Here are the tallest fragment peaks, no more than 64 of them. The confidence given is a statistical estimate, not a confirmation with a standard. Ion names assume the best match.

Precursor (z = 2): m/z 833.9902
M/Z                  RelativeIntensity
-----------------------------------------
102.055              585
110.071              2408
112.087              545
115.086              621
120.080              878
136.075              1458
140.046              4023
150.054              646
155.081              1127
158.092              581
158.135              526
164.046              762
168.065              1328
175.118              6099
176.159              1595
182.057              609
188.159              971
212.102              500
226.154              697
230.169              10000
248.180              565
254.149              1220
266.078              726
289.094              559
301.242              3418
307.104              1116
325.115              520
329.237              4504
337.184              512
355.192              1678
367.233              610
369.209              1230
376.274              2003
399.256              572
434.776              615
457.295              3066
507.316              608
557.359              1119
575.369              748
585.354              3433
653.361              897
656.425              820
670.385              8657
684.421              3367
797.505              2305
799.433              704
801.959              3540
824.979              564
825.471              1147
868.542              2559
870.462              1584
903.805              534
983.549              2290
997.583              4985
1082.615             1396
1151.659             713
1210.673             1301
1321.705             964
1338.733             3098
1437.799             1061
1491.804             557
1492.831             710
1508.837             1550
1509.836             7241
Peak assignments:
mz,ion
175.118,y1 +R
670.385,y6
799.433,y7 +E
870.462,y8 +A
983.549,y9 +L
1082.615,y10 +V
1210.673,y11 +Q
1338.733,y12 +Q
329.237,b1 +[TMT6plex]-V
457.295,b2 +Q
585.354,b3 +Q
684.421,b4 +V
797.505,b5 +L
868.542,b6 +A
997.583,b7 +E
1151.659,b9 +PG
158.092,y1-NH3
653.361,y6-NH3
1321.705,y12-NH3
301.242,a1
557.359,a3
656.425,a4
824.979,parent-H2O++
825.471,parent-NH3++
155.081,PG internal
254.149,PGV internal
367.233,PGVL internal
102.055,imm E
112.087,imm R-NH3
230.169,tag ion
Candidates, best first:
  [TMT6plex]-VQQVLAEPGVLER | 0.99
Molecular formula: C71[13C]4H128N19[15N]O22
Backbone bonds with an ion: 9 of 12
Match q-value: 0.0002
Organism: Nematostella vectensis
Residues the ladder does not order: P8-G9, V10-E12

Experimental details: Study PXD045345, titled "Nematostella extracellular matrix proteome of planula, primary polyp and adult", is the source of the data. Sample: Nematostella vectensis. Experimental condition: material: decellularized mesoglea (extracellular matrix). Digestion enzyme: trypsin. The data come from Q Exactive.